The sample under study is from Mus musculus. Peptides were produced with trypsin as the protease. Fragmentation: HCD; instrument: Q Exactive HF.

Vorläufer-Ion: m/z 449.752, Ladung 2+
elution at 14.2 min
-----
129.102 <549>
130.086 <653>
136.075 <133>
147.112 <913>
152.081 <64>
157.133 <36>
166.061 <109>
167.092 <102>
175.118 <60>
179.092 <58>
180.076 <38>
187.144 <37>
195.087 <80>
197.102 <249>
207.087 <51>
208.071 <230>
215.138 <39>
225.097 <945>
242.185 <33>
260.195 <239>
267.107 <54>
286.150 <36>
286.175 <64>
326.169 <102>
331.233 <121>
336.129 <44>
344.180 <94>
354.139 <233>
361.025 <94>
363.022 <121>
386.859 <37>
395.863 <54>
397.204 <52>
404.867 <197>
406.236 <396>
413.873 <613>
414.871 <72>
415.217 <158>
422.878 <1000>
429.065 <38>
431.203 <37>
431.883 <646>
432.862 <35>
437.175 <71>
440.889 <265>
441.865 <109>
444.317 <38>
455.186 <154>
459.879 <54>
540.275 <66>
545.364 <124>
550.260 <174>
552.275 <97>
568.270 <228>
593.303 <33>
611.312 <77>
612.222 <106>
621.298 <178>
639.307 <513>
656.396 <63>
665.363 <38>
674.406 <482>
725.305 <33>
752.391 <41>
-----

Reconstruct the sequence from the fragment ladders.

Precursor record: m/z 449.752 | charge 2+ | neutral mass 897.489 Da.

y ladder (C-terminus first), start = water + proton (19.018):
y1 147.112: +128.094 = K
y2 260.195: +113.083 = L/I
y3 331.233: +71.038 = A
y4 444.317: +113.084 = L/I
y5 545.364: +101.047 = T
y6 674.406: +129.042 = E
Delta mass, final y ion to intact peptide (MH+): 224.09 = a gap that could be H + S

Reading from the N-terminal end, the b series starts at a proton (1.007):
b2 225.097: +224.090 = a gap that could be H + S
b3 354.139: +129.042 = E
b4 455.186: +101.047 = T
b5 568.270: +113.084 = L/I
b6 639.307: +71.037 = A
b7 752.391: +113.084 = L/I
What remains between the final b ion and the whole peptide (MH+, less water)? 128.10 = K

Putting the steps together: <224.090>ETLALK. This is not a full sequence. Mass does not tell L from I, so L stands for either.

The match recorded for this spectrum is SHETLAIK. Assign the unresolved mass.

SH accounts for the 224.090 gap (calc. 224.091).
The whole peptide comes to 897.492 Da, against 897.489 measured.

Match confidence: 0.99
Fragment matches:
y1-H2O: 129.102
y1-NH3: 130.086
y1: 147.112
int. TL-CO: 187.144
a2: 197.102
b2-H2O: 207.087
int. TL: 215.138
b2: 225.097
y2-H2O: 242.185
y2: 260.195
int. HE: 267.107
int. TLA: 286.175
int. ETL-H2O: 326.169
y3: 331.233
b3-H2O: 336.129
int. ETL: 344.180
b3: 354.139
y7 2+: 406.236
int. ETLA: 415.217
b4-H2O: 437.175
y4: 444.317
b4: 455.186
a5: 540.275
y5: 545.364
b5-H2O: 550.260
b5: 568.270
a6: 611.312
b6-H2O: 621.298
b6: 639.307
y6-H2O: 656.396
y6: 674.406
b7: 752.391